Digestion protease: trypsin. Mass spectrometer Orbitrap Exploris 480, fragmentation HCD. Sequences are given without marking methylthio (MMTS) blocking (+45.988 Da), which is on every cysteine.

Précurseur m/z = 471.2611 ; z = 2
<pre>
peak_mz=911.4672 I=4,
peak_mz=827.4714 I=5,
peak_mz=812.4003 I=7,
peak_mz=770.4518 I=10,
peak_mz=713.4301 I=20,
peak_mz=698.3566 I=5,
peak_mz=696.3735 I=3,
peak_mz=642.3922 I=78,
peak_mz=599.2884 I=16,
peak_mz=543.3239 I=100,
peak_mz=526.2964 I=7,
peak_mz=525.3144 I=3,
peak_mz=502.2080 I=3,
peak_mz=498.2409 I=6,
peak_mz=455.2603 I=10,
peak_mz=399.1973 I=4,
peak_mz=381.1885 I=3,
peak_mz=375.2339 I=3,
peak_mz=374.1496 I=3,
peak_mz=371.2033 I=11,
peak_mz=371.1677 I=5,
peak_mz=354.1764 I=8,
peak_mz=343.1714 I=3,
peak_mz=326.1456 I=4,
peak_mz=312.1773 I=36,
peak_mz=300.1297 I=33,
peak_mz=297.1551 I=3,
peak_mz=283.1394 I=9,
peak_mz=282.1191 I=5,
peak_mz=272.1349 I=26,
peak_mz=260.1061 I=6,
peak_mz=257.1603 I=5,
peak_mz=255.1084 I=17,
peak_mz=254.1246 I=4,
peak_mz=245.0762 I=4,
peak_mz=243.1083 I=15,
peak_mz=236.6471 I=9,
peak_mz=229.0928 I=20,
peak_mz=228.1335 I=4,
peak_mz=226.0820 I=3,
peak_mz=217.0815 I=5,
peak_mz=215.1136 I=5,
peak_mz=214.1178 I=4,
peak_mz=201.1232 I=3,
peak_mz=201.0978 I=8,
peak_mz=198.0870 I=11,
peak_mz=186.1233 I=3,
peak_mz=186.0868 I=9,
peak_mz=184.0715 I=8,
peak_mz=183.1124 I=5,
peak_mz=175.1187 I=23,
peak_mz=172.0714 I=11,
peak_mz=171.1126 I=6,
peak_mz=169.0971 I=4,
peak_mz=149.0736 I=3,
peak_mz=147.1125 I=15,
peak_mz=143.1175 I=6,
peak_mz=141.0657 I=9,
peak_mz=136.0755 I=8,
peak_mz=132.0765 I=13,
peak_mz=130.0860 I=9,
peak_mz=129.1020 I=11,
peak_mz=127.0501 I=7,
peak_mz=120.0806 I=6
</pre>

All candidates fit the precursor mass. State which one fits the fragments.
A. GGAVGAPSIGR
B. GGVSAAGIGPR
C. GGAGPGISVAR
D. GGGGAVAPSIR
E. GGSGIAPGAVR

The peptide is GGGGAVAPSIR (D).

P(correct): 0.99
Ions assigned: 143.1175 internal AV-CO; 169.0971 internal AP; 171.1126 internal AV; 172.0714 b(3); 175.1187 y(1); 183.1124 internal SI-H2O; 186.0868 internal GGA; 201.0978 a(4); 201.1232 internal SI; 228.1335 internal GAV; 229.0928 b(4); 243.1083 internal GGGA; 272.1349 a(5); 282.1191 b(5)-H2O; 300.1297 b(5); 371.2033 a(6); 375.2339 y(3); 381.1885 b(6)-H2O; 399.1973 b(6); 455.2603 y(4)-NH3; 525.3144 y(5)-H2O; 526.2964 y(5)-NH3; 543.3239 y(5); 642.3922 y(6); 713.4301 y(7); 770.4518 y(8); 827.4714 y(9)